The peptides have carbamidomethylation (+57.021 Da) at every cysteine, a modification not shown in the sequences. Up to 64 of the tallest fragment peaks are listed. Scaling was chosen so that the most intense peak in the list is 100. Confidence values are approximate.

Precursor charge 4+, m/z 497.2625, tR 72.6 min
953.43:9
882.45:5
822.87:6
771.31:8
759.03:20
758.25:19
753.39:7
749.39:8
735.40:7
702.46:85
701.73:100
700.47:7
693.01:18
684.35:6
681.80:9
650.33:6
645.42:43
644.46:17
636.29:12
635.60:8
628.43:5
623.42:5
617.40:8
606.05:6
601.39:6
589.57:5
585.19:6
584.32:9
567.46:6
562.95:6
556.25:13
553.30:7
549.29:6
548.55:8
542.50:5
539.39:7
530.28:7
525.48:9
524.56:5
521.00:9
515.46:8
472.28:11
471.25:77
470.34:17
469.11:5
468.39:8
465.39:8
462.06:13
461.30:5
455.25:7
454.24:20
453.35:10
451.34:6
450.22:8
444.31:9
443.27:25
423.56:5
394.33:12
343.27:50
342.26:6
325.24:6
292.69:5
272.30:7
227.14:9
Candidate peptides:
1. ER[Label:13C(6)15N(4)]QEAEEAK[Label:13C(6)15N(2)]EALLQASR[Label:13C(6)15N(4)] 0.99
PTMs: a heavy SILAC label on R2, a heavy SILAC label on K9 and a heavy SILAC label on R17
Elemental formula: C62[13C]18H136N16[15N]10O31
Precursor error: +1.8 ppm
Intensity explained: 51%
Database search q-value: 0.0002
Species: Homo sapiens
Measured neutral mass: 1985.021 Da
Peak annotations: 272.30 -> y(2) | 325.24 -> y(3)-H2O | 343.27 -> y(3) | 453.35 -> y(4)-H2O | 454.24 -> y(4)-NH3 | 455.25 -> y(4)-NH3 M+1 | 468.39 -> b(8)-H2O++ or b(12)+++ | 471.25 -> y(4) | 472.28 -> y(4) M+1 | 553.30 -> b(4) | 584.32 -> y(5) | 617.40 -> y(11)++ | 636.29 -> b(11)-H2O++ | 645.42 -> b(11)++ | 681.80 -> y(12)++ | 693.01 -> b(12)-H2O++ | 701.73 -> b(12)++ | 735.40 -> b(6)-H2O | 753.39 -> b(6) | 758.25 -> b(13)++ | 882.45 -> b(7) | 953.43 -> b(8)

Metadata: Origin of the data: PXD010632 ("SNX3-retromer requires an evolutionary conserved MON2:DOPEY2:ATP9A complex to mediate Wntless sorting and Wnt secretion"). The sample was sourced from Homo sapiens. Conditions of this sample: strain: RPE-1; material: cell lysate; extract: GFP nanotrap immunoprecipitation; silac channels: GFP (light), GFP-SNX3 (medium), GFP-SNX12 (heavy). Digestion of the proteins employed trypsin. The instrument was LTQ Orbitrap Velos, and the fragmentation method was CID. Expect fragment mass errors of up to 0.5 m/z.